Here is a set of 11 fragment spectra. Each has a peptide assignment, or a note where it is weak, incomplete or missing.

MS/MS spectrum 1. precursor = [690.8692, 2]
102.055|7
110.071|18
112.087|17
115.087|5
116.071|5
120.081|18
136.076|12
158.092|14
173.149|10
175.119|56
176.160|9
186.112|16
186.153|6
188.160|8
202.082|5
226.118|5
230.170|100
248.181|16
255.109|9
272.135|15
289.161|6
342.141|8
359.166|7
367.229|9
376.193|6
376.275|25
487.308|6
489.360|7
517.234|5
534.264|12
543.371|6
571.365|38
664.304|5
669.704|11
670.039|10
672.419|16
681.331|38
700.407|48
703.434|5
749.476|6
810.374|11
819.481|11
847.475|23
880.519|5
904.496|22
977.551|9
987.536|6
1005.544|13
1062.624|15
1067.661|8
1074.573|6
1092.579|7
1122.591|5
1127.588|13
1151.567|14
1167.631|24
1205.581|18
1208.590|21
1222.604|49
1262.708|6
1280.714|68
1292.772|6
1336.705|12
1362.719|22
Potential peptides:
  (tmt)-IK(succ)EFGTSNR, 90%
Molecular formula: C57[13C]4H98N15[15N]O20
Explained intensity: 51%
Measured neutral mass: 1379.724 Da
Peak annotations:
102.055|7 imm(E)
110.071|18 none
112.087|17 imm(R-NH3)
115.087|5 none
116.071|5 none
120.081|18 imm(F)
136.076|12 none
158.092|14 y1-NH3
173.149|10 none
175.119|56 y1
176.160|9 none
186.112|16 none
186.153|6 none
188.160|8 none
202.082|5 none
226.118|5 none
230.170|100 intact tag
248.181|16 none
255.109|9 none
272.135|15 y2-NH3
289.161|6 y2
342.141|8 none
359.166|7 y3-NH3
367.229|9 none
376.193|6 y3
376.275|25 none
487.308|6 none
489.360|7 none
517.234|5 y5-NH3
534.264|12 y5
543.371|6 a2
571.365|38 b2
664.304|5 y6-NH3
669.704|11 none
670.039|10 none
672.419|16 a3
681.331|38 y6
700.407|48 b3
703.434|5 none
749.476|6 none
810.374|11 y7
819.481|11 a4
847.475|23 b4
880.519|5 none
904.496|22 b5
977.551|9 a6
987.536|6 b6-H2O
1005.544|13 b6
1062.624|15 none
1067.661|8 none
1074.573|6 b7-H2O
1092.579|7 b7
1122.591|5 none
1127.588|13 none
1151.567|14 none
1167.631|24 none
1205.581|18 none
1208.590|21 none
1222.604|49 none
1262.708|6 none
1280.714|68 none
1292.772|6 none
1336.705|12 none
1362.719|22 none

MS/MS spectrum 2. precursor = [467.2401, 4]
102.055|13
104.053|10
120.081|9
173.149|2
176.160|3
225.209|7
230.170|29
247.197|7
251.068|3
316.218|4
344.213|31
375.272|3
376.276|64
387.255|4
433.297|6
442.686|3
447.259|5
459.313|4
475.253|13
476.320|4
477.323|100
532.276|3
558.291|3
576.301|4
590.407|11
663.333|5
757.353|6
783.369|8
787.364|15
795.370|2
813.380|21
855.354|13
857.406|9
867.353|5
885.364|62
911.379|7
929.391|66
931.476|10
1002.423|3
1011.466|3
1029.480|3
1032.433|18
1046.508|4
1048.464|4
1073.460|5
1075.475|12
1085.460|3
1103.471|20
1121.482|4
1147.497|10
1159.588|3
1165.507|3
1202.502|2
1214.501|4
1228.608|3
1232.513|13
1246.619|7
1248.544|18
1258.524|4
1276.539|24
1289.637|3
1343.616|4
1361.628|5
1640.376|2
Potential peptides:
  (tmt)-NMTSLDFAEITK(tmt) plus a calcium ion in place of two protons (+37.947 Da), site not determined, 90%
Measured neutral mass: 1864.931 Da
Peak annotations:
102.055|13 imm(E)
104.053|10 imm(M)
120.081|9 imm(F)
173.149|2 none
176.160|3 none
225.209|7 none
230.170|29 intact tag
247.197|7 none
251.068|3 none
316.218|4 a1
344.213|31 b1
375.272|3 none
376.276|64 y1
387.255|4 none
433.297|6 none
442.686|3 none
447.259|5 a2
459.313|4 y2-H2O
475.253|13 b2
476.320|4 none
477.323|100 y2
532.276|3 none
558.291|3 b3-H2O
576.301|4 b3
590.407|11 y3
663.333|5 b4
757.353|6 none
783.369|8 none
787.364|15 none
795.370|2 none
813.380|21 none
855.354|13 none
857.406|9 none
867.353|5 none
885.364|62 none
911.379|7 b6-H2O
929.391|66 b6
931.476|10 none
1002.423|3 none
1011.466|3 none
1029.480|3 none
1032.433|18 none
1046.508|4 none
1048.464|4 none
1073.460|5 none
1075.475|12 none
1085.460|3 none
1103.471|20 none
1121.482|4 none
1147.497|10 b8
1159.588|3 none
1165.507|3 none
1202.502|2 none
1214.501|4 none
1228.608|3 none
1232.513|13 none
1246.619|7 none
1248.544|18 a9
1258.524|4 b9-H2O
1276.539|24 b9
1289.637|3 none
1343.616|4 none
1361.628|5 none
1640.376|2 none

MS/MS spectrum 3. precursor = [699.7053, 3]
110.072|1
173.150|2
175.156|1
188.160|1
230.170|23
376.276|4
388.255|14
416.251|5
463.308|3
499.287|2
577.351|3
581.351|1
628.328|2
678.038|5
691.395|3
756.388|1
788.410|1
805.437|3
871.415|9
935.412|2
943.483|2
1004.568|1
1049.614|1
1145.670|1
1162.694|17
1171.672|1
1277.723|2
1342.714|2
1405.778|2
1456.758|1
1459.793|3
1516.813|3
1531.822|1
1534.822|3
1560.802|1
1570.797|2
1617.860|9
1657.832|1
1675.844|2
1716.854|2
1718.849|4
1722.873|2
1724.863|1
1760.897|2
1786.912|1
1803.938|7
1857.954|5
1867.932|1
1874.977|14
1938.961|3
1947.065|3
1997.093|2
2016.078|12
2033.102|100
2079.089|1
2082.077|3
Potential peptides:
  (tmt)-WM(ox)EQDK(tmt)NNNSK(tmt), 99%
Molecular formula: C81[13C]12H148N21[15N]3O28S
Explained intensity: 39%
Measured neutral mass: 2096.094 Da
Peak annotations:
110.072|1 none
173.150|2 none
175.156|1 none
188.160|1 none
230.170|23 intact tag
376.276|4 y1
388.255|14 a1
416.251|5 b1
463.308|3 y2
499.287|2 b2-CH4SO
577.351|3 y3
581.351|1 none
628.328|2 b3-CH4SO
678.038|5 none
691.395|3 y4
756.388|1 b4-CH4SO
788.410|1 y5-NH3
805.437|3 y5
871.415|9 b5-CH4SO
935.412|2 b5
943.483|2 none
1004.568|1 none
1049.614|1 none
1145.670|1 y6-NH3
1162.694|17 y6
1171.672|1 none
1277.723|2 y7
1342.714|2 b7-CH4SO
1405.778|2 y8
1456.758|1 b8-CH4SO
1459.793|3 none
1516.813|3 y9-H2O
1531.822|1 none
1534.822|3 y9
1560.802|1 none
1570.797|2 b9-CH4SO
1617.860|9 y10-CH4SO
1657.832|1 b10-CH4SO
1675.844|2 none
1716.854|2 none
1718.849|4 none
1722.873|2 none
1724.863|1 none
1760.897|2 none
1786.912|1 none
1803.938|7 none
1857.954|5 none
1867.932|1 none
1874.977|14 none
1938.961|3 none
1947.065|3 none
1997.093|2 none
2016.078|12 none
2033.102|100 none
2079.089|1 none
2082.077|3 none

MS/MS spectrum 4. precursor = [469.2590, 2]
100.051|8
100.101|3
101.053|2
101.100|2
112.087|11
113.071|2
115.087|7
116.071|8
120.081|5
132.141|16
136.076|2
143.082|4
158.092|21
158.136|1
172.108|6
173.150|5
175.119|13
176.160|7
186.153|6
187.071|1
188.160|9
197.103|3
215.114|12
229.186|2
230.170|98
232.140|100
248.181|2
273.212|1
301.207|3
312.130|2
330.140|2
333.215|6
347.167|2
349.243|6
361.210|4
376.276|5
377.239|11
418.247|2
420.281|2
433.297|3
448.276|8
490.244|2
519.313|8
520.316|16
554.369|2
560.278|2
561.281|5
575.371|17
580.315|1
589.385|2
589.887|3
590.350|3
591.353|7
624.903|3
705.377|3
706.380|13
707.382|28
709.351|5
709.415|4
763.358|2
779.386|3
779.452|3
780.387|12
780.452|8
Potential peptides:
  (tmt)-FAAADGR with an M+1 precursor, 99%
Molecular formula: C38[13C]4H66N11[15N]O12
Explained intensity: 61%
Measured neutral mass: 936.503 Da (M+1 peak)
Peak annotations:
100.051|8 none
100.101|3 none
101.053|2 none
101.100|2 none
112.087|11 imm(R-NH3)
113.071|2 none
115.087|7 none
116.071|8 none
120.081|5 imm(F)
132.141|16 none
136.076|2 none
143.082|4 none
158.092|21 y1-NH3
158.136|1 none
172.108|6 none
173.150|5 none
175.119|13 y1
176.160|7 none
186.153|6 none
187.071|1 none
188.160|9 none
197.103|3 none
215.114|12 y2-NH3
229.186|2 none
230.170|98 intact tag
232.140|100 y2
248.181|2 none
273.212|1 none
301.207|3 none
312.130|2 none
330.140|2 y3-NH3
333.215|6 none
347.167|2 y3
349.243|6 a1
361.210|4 none
376.276|5 none
377.239|11 b1
418.247|2 none
420.281|2 a2
433.297|3 none
448.276|8 b2
490.244|2 none
519.313|8 b3
520.316|16 b3 iso1
554.369|2 none
560.278|2 y6
561.281|5 y6 iso1
575.371|17 none
580.315|1 none
589.385|2 none
589.887|3 none
590.350|3 b4
591.353|7 b4 iso1
624.903|3 none
705.377|3 b5
706.380|13 b5 iso1
707.382|28 none
709.351|5 none
709.415|4 none
763.358|2 none
779.386|3 none
779.452|3 none
780.387|12 none
780.452|8 none

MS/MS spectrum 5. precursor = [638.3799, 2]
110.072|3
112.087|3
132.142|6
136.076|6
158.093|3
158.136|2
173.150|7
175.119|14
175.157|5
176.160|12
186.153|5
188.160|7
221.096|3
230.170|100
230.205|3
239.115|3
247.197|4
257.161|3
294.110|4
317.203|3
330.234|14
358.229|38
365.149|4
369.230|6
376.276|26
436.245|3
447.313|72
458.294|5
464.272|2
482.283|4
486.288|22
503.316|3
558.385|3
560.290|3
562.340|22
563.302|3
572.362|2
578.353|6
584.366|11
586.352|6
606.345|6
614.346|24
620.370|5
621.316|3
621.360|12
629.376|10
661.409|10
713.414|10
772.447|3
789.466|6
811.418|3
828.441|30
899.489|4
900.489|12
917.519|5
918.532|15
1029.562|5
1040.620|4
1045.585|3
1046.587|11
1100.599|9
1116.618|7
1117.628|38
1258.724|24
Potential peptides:
  (tmt)-QQQVDAK(tmt) with an M+1 precursor, 99%
Molecular formula: C49[13C]8H97N13[15N]2O17
Explained intensity: 56%
Measured neutral mass: 1274.745 Da (M+1 peak)
Peak annotations:
110.072|3 none
112.087|3 none
132.142|6 none
136.076|6 none
158.093|3 none
158.136|2 none
173.150|7 none
175.119|14 none
175.157|5 none
176.160|12 none
186.153|5 none
188.160|7 none
221.096|3 none
230.170|100 intact tag
230.205|3 none
239.115|3 none
247.197|4 none
257.161|3 none
294.110|4 none
317.203|3 none
330.234|14 a1
358.229|38 b1
365.149|4 none
369.230|6 none
376.276|26 y1
436.245|3 none
447.313|72 y2
458.294|5 a2
464.272|2 none
482.283|4 none
486.288|22 b2
503.316|3 none
558.385|3 none
560.290|3 none
562.340|22 y3
563.302|3 none
572.362|2 none
578.353|6 none
584.366|11 none
586.352|6 a3
606.345|6 none
614.346|24 b3
620.370|5 none
621.316|3 none
621.360|12 none
629.376|10 none
661.409|10 y4
713.414|10 b4
772.447|3 y5-NH3
789.466|6 y5
811.418|3 b5-NH3
828.441|30 b5
899.489|4 none
900.489|12 none
917.519|5 y6
918.532|15 none
1029.562|5 none
1040.620|4 none
1045.585|3 none
1046.587|11 none
1100.599|9 none
1116.618|7 none
1117.628|38 none
1258.724|24 none

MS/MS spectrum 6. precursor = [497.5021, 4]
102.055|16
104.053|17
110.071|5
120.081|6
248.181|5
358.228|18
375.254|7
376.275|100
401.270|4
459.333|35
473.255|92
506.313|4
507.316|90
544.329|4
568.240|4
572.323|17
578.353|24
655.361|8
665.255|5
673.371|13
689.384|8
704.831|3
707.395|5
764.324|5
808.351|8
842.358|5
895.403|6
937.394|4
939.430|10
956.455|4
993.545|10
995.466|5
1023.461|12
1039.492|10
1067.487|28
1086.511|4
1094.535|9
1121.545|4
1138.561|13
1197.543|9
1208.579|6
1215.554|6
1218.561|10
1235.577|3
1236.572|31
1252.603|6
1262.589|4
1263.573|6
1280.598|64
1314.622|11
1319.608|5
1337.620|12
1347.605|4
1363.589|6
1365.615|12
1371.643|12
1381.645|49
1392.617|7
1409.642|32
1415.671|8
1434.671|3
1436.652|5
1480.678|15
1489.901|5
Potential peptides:
  (tmt)-QDVTVEQVNEAMK(tmt) with a calcium ion in place of two protons (+37.947 Da) (unlocalised), 90%
Measured neutral mass: 1985.979 Da
Peak annotations:
102.055|16 imm(E)
104.053|17 imm(M)
110.071|5 none
120.081|6 none
248.181|5 none
358.228|18 b1
375.254|7 none
376.275|100 y1
401.270|4 none
459.333|35 none
473.255|92 b2
506.313|4 none
507.316|90 y2
544.329|4 a3
568.240|4 none
572.323|17 b3
578.353|24 y3
655.361|8 b4-H2O
665.255|5 none
673.371|13 b4
689.384|8 y4-H2O
704.831|3 none
707.395|5 y4
764.324|5 none
808.351|8 none
842.358|5 none
895.403|6 none
937.394|4 none
939.430|10 b6
956.455|4 none
993.545|10 none
995.466|5 none
1023.461|12 none
1039.492|10 a7
1067.487|28 b7
1086.511|4 none
1094.535|9 none
1121.545|4 none
1138.561|13 none
1197.543|9 y8-H2O
1208.579|6 none
1215.554|6 y8
1218.561|10 none
1235.577|3 none
1236.572|31 none
1252.603|6 a9
1262.589|4 b9-H2O
1263.573|6 b9-NH3
1280.598|64 b9
1314.622|11 y9
1319.608|5 none
1337.620|12 none
1347.605|4 none
1363.589|6 none
1365.615|12 none
1371.643|12 none
1381.645|49 a10
1392.617|7 b10-NH3
1409.642|32 b10
1415.671|8 y10
1434.671|3 none
1436.652|5 none
1480.678|15 b11
1489.901|5 none

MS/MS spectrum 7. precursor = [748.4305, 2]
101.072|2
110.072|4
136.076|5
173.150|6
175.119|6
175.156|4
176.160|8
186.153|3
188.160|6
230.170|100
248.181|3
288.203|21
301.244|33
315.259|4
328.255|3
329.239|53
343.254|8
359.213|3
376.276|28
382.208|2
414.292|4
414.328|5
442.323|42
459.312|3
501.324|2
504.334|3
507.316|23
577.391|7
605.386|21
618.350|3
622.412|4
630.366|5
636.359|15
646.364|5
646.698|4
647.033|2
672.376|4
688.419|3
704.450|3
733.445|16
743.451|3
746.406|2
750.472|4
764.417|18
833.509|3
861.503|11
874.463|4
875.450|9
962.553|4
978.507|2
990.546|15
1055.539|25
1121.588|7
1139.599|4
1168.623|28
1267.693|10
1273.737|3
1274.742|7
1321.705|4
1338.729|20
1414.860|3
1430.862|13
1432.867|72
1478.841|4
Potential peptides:
  (tmt)-LASELGTAM(ox)K(tmt) with an M+1 precursor, 40%
Measured neutral mass: 1494.846 Da (M+1 peak)
Peak annotations:
101.072|2 none
110.072|4 none
136.076|5 none
173.150|6 none
175.119|6 none
175.156|4 none
176.160|8 none
186.153|3 none
188.160|6 none
230.170|100 intact tag
248.181|3 none
288.203|21 none
301.244|33 none
315.259|4 a1
328.255|3 none
329.239|53 none
343.254|8 b1
359.213|3 none
376.276|28 y1
382.208|2 none
414.292|4 b2
414.328|5 none
442.323|42 none
459.312|3 y2-CH4SO
501.324|2 b3
504.334|3 none
507.316|23 none
577.391|7 none
605.386|21 none
618.350|3 none
622.412|4 none
630.366|5 b4
636.359|15 none
646.364|5 none
646.698|4 none
647.033|2 none
672.376|4 none
688.419|3 y5-CH4SO
704.450|3 none
733.445|16 none
743.451|3 b5
746.406|2 none
750.472|4 none
764.417|18 none
833.509|3 none
861.503|11 none
874.463|4 none
875.450|9 none
962.553|4 none
978.507|2 none
990.546|15 none
1055.539|25 none
1121.588|7 none
1139.599|4 none
1168.623|28 none
1267.693|10 none
1273.737|3 none
1274.742|7 none
1321.705|4 none
1338.729|20 none
1414.860|3 none
1430.862|13 none
1432.867|72 none
1478.841|4 none

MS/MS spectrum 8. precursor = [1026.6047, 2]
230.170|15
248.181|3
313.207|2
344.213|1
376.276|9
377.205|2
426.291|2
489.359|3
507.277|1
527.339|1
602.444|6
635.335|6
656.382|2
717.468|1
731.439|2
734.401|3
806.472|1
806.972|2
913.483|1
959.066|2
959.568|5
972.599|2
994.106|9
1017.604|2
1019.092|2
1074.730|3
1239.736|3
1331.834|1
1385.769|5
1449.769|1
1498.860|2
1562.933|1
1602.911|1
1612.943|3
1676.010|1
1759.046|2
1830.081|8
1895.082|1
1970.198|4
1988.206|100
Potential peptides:
  (tmt)-M(ox)LTEQEK(tmt)DIIK(tmt) with an M+1 precursor, 90%
Molecular formula: C82[13C]12H162N17[15N]3O27S
Explained intensity: 28%
Measured neutral mass: 2051.195 Da (M+1 peak)
Peak annotations:
230.170|15 intact tag
248.181|3 none
313.207|2 none
344.213|1 none
376.276|9 y1
377.205|2 b1
426.291|2 b2-CH4SO
489.359|3 y2
507.277|1 none
527.339|1 b3-CH4SO
602.444|6 y3
635.335|6 none
656.382|2 b4-CH4SO
717.468|1 y4
731.439|2 none
734.401|3 none
806.472|1 none
806.972|2 none
913.483|1 b6-CH4SO
959.066|2 none
959.568|5 none
972.599|2 none
994.106|9 parent-CH4SO++
1017.604|2 none
1019.092|2 none
1074.730|3 y5
1239.736|3 none
1331.834|1 y7
1385.769|5 b8-CH4SO
1449.769|1 b8
1498.860|2 b9-CH4SO
1562.933|1 none
1602.911|1 none
1612.943|3 none
1676.010|1 none
1759.046|2 none
1830.081|8 none
1895.082|1 none
1970.198|4 none
1988.206|100 none

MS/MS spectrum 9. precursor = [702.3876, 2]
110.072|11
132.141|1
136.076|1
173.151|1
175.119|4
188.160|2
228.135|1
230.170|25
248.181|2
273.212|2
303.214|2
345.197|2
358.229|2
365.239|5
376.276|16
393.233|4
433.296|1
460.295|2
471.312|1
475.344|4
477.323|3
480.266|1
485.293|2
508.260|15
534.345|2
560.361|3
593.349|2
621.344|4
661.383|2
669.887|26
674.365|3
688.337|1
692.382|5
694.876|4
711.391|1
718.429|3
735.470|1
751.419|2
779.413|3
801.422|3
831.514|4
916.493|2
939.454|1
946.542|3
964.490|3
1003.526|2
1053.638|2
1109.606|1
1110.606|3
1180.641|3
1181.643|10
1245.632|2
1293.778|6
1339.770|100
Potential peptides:
  (tmt)-YDLASM(ox)TK(tmt) with an M+1 precursor, 99%
Molecular formula: C56[13C]8H105N11[15N]2O19S
Explained intensity: 41%
Measured neutral mass: 1402.761 Da (M+1 peak)
Peak annotations:
110.072|11 none
132.141|1 none
136.076|1 imm(Y)
173.151|1 none
175.119|4 none
188.160|2 none
228.135|1 none
230.170|25 intact tag
248.181|2 none
273.212|2 none
303.214|2 none
345.197|2 none
358.229|2 none
365.239|5 a1
376.276|16 y1
393.233|4 b1
433.296|1 none
460.295|2 y2-NH3
471.312|1 none
475.344|4 none
477.323|3 y2
480.266|1 a2
485.293|2 none
508.260|15 b2
534.345|2 none
560.361|3 y3-CH4SO
593.349|2 a3
621.344|4 b3
661.383|2 none
669.887|26 parent-CH4SO++
674.365|3 b4-H2O
688.337|1 none
692.382|5 b4
694.876|4 none
711.391|1 y4
718.429|3 y5-CH4SO
735.470|1 none
751.419|2 a5
779.413|3 b5
801.422|3 none
831.514|4 y6-CH4SO
916.493|2 none
939.454|1 none
946.542|3 y7-CH4SO
964.490|3 none
1003.526|2 none
1053.638|2 none
1109.606|1 none
1110.606|3 none
1180.641|3 none
1181.643|10 none
1245.632|2 none
1293.778|6 none
1339.770|100 none

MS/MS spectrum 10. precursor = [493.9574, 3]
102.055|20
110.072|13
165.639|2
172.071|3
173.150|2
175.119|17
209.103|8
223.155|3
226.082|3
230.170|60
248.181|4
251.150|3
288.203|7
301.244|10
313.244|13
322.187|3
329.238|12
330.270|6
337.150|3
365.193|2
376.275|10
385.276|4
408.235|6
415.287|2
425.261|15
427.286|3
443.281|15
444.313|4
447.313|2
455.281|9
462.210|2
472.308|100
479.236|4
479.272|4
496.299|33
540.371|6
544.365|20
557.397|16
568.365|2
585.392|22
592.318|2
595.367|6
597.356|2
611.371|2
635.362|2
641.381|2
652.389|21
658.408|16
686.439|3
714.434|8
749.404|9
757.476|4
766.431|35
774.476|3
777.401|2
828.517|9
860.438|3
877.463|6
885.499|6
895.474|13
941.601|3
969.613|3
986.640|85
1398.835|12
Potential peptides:
  K(tmt)NIENGVAHIR, 95%
Molecular formula: C61[13C]4H111N20[15N]O18
Explained intensity: 63%
Measured neutral mass: 1478.850 Da
Peak annotations:
102.055|20 imm(E)
110.072|13 imm(H)
165.639|2 none
172.071|3 int NG
173.150|2 none
175.119|17 y1
209.103|8 int AH
223.155|3 int HI-CO
226.082|3 none
230.170|60 intact tag
248.181|4 none
251.150|3 int HI
288.203|7 y2
301.244|10 none
313.244|13 none
322.187|3 int AHI
329.238|12 none
330.270|6 a1
337.150|3 none
365.193|2 int GVAH
376.275|10 none
385.276|4 none
408.235|6 y3-NH3
415.287|2 none
425.261|15 y3
427.286|3 none
443.281|15 none
444.313|4 a2
447.313|2 none
455.281|9 b2-NH3
462.210|2 none
472.308|100 b2
479.236|4 none
479.272|4 y4-NH3
496.299|33 y4
540.371|6 none
544.365|20 none
557.397|16 a3
568.365|2 b3-NH3
585.392|22 b3
592.318|2 none
595.367|6 y5
597.356|2 none
611.371|2 none
635.362|2 y6-NH3
641.381|2 none
652.389|21 y6
658.408|16 none
686.439|3 a4
714.434|8 b4
749.404|9 y7-NH3
757.476|4 none
766.431|35 y7
774.476|3 none
777.401|2 none
828.517|9 none
860.438|3 none
877.463|6 y8-H2O
885.499|6 b6
895.474|13 y8
941.601|3 none
969.613|3 none
986.640|85 none
1398.835|12 none

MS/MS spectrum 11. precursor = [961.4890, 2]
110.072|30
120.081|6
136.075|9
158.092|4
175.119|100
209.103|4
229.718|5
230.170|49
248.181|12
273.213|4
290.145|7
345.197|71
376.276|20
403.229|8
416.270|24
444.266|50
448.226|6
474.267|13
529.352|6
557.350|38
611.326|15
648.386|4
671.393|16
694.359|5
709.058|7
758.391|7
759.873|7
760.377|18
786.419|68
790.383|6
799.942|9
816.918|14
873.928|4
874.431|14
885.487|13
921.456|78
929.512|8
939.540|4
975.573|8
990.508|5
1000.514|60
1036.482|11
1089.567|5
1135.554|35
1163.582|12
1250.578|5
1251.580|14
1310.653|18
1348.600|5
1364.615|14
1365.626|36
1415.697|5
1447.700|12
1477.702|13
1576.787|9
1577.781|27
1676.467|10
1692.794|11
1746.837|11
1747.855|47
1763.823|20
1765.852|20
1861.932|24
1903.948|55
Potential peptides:
  (tmt)-DVINDVDYFHALDR with an M+1 precursor, 99%
Molecular formula: C83[13C]4H130N21[15N]O27
Explained intensity: 78%
Measured neutral mass: 1920.963 Da (M+1 peak)
Peak annotations:
110.072|30 imm(H)
120.081|6 imm(F)
136.075|9 imm(Y)
158.092|4 y1-NH3
175.119|100 y1
209.103|4 int HA
229.718|5 none
230.170|49 intact tag
248.181|12 none
273.213|4 none
290.145|7 y2
345.197|71 b1
376.276|20 none
403.229|8 y3
416.270|24 a2
444.266|50 b2
448.226|6 none
474.267|13 y4
529.352|6 a3
557.350|38 b3
611.326|15 y5
648.386|4 none
671.393|16 b4
694.359|5 none
709.058|7 none
758.391|7 y6
759.873|7 b11++
760.377|18 b11++ iso1
786.419|68 b5
790.383|6 none
799.942|9 none
816.918|14 none
873.928|4 b13++
874.431|14 b13++ iso1
885.487|13 b6
921.456|78 y7
929.512|8 none
939.540|4 none
975.573|8 none
990.508|5 none
1000.514|60 b7
1036.482|11 y8
1089.567|5 none
1135.554|35 y9
1163.582|12 b8
1250.578|5 y10
1251.580|14 y10 iso1
1310.653|18 b9
1348.600|5 none
1364.615|14 y11
1365.626|36 y11 iso1
1415.697|5 none
1447.700|12 b10
1477.702|13 y12
1576.787|9 y13
1577.781|27 y13 iso1
1676.467|10 none
1692.794|11 none
1746.837|11 b13
1747.855|47 b13 iso1
1763.823|20 none
1765.852|20 none
1861.932|24 none
1903.948|55 none

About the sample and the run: The biological material was derived from Staphylococcus aureus. Cleavage enzyme: trypsin. The mass spectrometer was Q Exactive.